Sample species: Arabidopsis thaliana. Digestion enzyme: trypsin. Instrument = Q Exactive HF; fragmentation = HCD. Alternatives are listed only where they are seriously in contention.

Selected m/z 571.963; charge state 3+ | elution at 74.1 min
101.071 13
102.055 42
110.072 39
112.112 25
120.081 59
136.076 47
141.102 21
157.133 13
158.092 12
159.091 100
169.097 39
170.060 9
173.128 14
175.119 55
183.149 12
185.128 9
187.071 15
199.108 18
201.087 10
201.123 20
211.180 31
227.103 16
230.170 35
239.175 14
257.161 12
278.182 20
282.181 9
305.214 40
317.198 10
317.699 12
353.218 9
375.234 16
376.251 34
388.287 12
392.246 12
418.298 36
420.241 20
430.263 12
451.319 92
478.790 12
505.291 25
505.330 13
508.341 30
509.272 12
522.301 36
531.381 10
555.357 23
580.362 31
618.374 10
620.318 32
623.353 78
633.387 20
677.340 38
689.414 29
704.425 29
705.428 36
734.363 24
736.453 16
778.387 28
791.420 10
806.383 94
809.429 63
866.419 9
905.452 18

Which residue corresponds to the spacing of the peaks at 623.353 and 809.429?
The interval measures 186.076 and matches tryptophan (W), residue mass 186.079.

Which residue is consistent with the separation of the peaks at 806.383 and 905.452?
The residue matching the gap of 99.069 is valine (V), residue mass 99.068.

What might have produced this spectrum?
{"[TMTpro]-AEDGEVWTFTVR": "firm"}

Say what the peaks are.
102.055 = Imm-E, 120.081 = Imm-F, 158.092 = y1-NH3, 159.091 = Imm-W, 175.119 = y1, 257.161 = y2-NH3, 305.214 = tag ion, 375.234 = y3, 376.251 = b1, 505.291 = b2, 522.301 = y4, 620.318 = b3, 623.353 = y5, 677.340 = b4, 778.387 = a5, 791.420 = y6-H2O, 806.383 = b5, 809.429 = y6, 905.452 = b6

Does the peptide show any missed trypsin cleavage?
No.